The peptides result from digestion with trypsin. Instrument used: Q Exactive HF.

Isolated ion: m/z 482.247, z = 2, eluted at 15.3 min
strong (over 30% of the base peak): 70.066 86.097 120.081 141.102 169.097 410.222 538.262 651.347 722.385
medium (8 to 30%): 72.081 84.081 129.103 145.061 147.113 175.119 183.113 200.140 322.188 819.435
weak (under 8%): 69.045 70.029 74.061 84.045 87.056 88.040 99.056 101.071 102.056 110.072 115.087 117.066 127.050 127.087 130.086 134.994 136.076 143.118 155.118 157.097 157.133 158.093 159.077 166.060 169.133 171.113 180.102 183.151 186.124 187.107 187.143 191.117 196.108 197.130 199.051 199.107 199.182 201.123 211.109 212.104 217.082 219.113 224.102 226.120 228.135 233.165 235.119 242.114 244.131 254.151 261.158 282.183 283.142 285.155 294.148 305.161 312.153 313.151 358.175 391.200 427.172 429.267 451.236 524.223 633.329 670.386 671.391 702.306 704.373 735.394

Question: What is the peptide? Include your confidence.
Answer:
1. GSPALSEFR | 0.99

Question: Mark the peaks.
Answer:
70.066,imm P
84.045,imm E-H2O
86.097,imm L/I
102.056,imm E
117.066,a2
120.081,imm F
127.050,b2-H2O
141.102,internal-PA-CO
145.061,b2
158.093,y1-NH3
169.097,internal-PA
175.119,y1
183.113,internal-LS-H2O
201.123,internal-LS
217.082,internal-SE
224.102,b3-H2O
242.114,b3
282.183,internal-PAL
285.155,a4
305.161,y2-NH3
313.151,b4
322.188,y2
410.222,y7++
538.262,y4
651.347,y5
704.373,y6-H2O
722.385,y6
819.435,y7

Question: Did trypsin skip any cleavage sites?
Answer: It has none.

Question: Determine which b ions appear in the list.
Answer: b2, b3 and b4.

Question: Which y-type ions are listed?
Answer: y1, y2, y4, y5, y6 and y7.